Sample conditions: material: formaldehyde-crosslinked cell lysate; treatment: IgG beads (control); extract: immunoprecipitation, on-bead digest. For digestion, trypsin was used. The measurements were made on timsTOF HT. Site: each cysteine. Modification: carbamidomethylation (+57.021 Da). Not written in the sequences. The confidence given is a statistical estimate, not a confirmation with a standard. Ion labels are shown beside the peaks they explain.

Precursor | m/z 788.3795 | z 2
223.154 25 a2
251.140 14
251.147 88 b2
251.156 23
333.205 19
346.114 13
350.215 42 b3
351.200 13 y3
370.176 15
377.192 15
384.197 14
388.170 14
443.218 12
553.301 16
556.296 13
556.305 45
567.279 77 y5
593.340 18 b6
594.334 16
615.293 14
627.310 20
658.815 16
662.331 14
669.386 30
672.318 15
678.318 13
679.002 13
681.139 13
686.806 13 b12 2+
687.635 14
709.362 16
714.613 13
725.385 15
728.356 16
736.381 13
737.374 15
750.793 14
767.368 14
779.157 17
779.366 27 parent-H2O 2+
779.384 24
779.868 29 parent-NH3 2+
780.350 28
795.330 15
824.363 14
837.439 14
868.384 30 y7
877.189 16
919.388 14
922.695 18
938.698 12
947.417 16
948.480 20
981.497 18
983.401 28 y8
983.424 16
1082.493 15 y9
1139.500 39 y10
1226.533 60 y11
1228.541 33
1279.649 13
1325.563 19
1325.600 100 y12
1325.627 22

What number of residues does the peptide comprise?
A total of 14 residues.

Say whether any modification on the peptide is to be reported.
Nope.

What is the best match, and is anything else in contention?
{"HIVSGVDWDTDFGK": 0.99}

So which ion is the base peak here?
Identity of m/z 1325.600: y12 - the last 12 residues (VSGVDWDTDFGK), charge 1+.